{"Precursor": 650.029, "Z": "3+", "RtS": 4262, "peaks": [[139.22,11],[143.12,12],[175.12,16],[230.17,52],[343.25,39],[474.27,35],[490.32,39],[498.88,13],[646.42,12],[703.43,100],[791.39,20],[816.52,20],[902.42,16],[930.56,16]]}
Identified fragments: y1 175.12, whole tag 230.17, b1 343.25, y4 474.27, b2 490.32, b4 646.42, b5 703.43, y7 791.39, b6 816.52, y8-NH3 902.42, b7 930.56
Rank 1: [TMT6plex]-LFVGGLNVQTTDEGLR (prob. 0.90)
Formula: C83[13C]4H143N22[15N]O27
Calculated monoisotopic mass: 1947.0628 Da
Bond coverage: 9 of 15
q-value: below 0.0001
Protein match: Heterogeneous nuclear ribonucleoprotein A0,-like (hnrnpa0l, Q7ZU48)
Neutral mass: 1947.065 Da
Residues whose order the peaks leave open: V3-G4, V8-Q9, T10-D12, E13-L15

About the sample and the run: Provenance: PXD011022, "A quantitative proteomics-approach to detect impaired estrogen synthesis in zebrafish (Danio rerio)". Taxonomy: Danio rerio. Sample conditions: material: testis; time: 21 days exposure. The protease used was trypsin. Analysis was carried out on Q Exactive.